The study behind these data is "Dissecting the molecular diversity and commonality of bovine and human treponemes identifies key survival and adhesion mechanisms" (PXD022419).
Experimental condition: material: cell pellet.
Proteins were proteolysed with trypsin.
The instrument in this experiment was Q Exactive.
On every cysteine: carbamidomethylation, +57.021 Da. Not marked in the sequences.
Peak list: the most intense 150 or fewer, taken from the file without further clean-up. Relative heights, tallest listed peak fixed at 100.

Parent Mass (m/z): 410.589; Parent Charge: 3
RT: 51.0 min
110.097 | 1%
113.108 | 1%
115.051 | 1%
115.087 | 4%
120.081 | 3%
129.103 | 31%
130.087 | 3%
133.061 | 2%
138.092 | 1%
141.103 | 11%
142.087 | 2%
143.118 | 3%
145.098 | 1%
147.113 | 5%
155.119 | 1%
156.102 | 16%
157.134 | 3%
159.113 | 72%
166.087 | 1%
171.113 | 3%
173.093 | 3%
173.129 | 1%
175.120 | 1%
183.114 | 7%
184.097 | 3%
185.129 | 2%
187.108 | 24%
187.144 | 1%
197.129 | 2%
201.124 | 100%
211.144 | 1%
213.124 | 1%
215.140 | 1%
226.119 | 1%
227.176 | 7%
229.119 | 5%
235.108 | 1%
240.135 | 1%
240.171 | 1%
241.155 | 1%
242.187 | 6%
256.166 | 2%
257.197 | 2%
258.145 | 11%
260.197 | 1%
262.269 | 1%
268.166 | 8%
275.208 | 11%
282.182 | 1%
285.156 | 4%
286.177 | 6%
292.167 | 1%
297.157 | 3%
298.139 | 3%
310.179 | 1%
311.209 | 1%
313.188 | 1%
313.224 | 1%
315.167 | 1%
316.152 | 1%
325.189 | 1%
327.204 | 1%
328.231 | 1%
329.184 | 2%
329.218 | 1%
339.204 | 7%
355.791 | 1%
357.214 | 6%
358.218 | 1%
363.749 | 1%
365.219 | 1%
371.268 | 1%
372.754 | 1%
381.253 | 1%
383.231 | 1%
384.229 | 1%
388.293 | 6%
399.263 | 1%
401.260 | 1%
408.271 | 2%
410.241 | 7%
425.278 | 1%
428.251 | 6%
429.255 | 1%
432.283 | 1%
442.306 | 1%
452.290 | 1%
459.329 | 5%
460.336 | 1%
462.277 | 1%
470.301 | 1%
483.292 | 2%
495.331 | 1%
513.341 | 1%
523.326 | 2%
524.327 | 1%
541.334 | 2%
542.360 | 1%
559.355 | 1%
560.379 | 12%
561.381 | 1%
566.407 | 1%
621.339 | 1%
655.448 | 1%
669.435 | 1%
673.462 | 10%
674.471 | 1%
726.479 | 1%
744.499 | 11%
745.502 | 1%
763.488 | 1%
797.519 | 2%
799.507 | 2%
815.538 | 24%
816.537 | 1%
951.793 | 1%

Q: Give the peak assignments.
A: 147.113 y1, 275.208 y2, 388.293 y3, 459.329 y4, 560.379 y5, 673.462 y6, 744.499 y7, 372.754 y7²⁺, 815.538 y8, 408.271 y8²⁺, 229.119 b2, 316.152 b3, 129.103 y1-H2O, 130.087 y1-NH3, 257.197 y2-H2O, 371.268 y3-NH3, 442.306 y4-NH3, 655.448 y6-H2O, 328.231 y6-H2O²⁺, 363.749 y7-H2O²⁺, 797.519 y8-H2O, 399.263 y8-H2O²⁺, 298.139 b3-H2O, 201.124 a2, 143.118 VA-CO internal, 145.098 TA-CO internal, 157.134 AL-CO internal, 159.113 SV-CO internal, 171.113 VA internal, 173.093 TA internal, 185.129 AL internal, 187.108 SV internal, 187.144 LT-CO internal, 197.129 LT-H2O internal, 215.140 LT internal, 240.135 SVA-H2O internal, 242.187 LK internal, 256.166 AAL internal, 258.145 SVA internal, 268.166 ALT-H2O internal, 286.177 ALT internal, 313.224 ALK internal, 329.184 SVAA internal, 357.214 AALT internal, 358.218 AALT internal 13C, 460.336 y4 13C, 561.381 y5 13C, 674.471 y6 13C, 745.502 y7 13C, 816.537 y8 13C

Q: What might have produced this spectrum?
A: DISVAALTALKK
Chance of being right: 0.99

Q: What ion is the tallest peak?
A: The ion a2 gives the peak at m/z 201.124; it corresponds to the first 2 residues (DI), charge 1+, minus CO.

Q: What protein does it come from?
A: glycerophosphodiester phosphodiesterase (glpQ, A0A0B7GSJ1, Treponema phagedenis), residues 179 to 190.

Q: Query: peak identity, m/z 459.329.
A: The ion observed at m/z 459.329 is y4. It represents the last 4 residues (ALKK), charge 1+.